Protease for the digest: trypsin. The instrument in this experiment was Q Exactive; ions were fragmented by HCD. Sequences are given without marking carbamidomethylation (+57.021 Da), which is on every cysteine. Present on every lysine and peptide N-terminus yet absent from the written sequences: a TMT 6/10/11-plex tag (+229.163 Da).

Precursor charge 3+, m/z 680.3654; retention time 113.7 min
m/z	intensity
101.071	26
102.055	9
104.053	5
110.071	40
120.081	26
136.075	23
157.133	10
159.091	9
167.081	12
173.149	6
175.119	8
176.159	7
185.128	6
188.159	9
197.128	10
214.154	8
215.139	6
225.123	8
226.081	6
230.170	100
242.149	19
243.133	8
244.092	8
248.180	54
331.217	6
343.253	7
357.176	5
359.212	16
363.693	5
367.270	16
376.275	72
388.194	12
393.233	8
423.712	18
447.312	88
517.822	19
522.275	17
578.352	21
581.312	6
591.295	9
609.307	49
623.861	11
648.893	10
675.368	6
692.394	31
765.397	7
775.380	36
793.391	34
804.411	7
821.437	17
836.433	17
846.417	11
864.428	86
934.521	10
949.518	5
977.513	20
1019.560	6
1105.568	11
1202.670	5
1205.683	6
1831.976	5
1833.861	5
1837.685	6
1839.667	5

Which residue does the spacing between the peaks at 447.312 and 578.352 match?
The residue matching the gap of 131.040 is methionine (M), residue mass 131.040.

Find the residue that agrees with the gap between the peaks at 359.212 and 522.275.
Measured gap 163.063 versus residue mass 163.063: a match to tyrosine (Y).

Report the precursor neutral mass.
2038.074 Da, which is the difference m/z − 1.00728 multiplied by 3.

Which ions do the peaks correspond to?
m/z 230.170: cleaved tag
m/z 447.312: y2+
m/z 864.428: b6+
m/z 376.275: y1+
m/z 609.307: b3+
m/z 775.380: b5-H2O+
m/z 793.391: b5+
m/z 692.394: y4+
m/z 101.071: imm Q
m/z 136.075: imm Y
m/z 578.352: y3+
m/z 977.513: b7+
m/z 242.149: internal-LQ
m/z 821.437: y5+
m/z 836.433: a6+
m/z 522.275: b2+
m/z 359.212: b1+
m/z 846.417: b6-H2O+
m/z 1105.568: b8+
m/z 934.521: y6+
m/z 157.133: internal-AL-CO
m/z 102.055: imm E
m/z 591.295: b3-H2O+
m/z 225.123: internal-LE-H2O
m/z 244.092: internal-EN
m/z 214.154: internal-LQ-CO
m/z 243.133: internal-LE
m/z 765.397: a5+
m/z 804.411: y5-NH3+
m/z 185.128: internal-AL
m/z 215.139: internal-LE-CO
m/z 331.217: a1+
m/z 226.081: internal-EN-H2O
m/z 675.368: y4-NH3+
m/z 581.312: a3+
m/z 104.053: imm M
m/z 949.518: a7+
m/z 357.176: internal-LEN

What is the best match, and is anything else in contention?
{"EYSPSALQLENMAK": "almost certain, 99%"}

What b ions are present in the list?
b1, b2, b3, b5, b6, b7 and b8.

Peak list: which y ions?
y1, y2, y3, y4, y5 and y6.

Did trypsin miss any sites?
Count: 0.

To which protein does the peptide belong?
FYVE and coiled-coil domain-containing protein 1 (Fyco1, Q8VDC1), residues 327 to 340.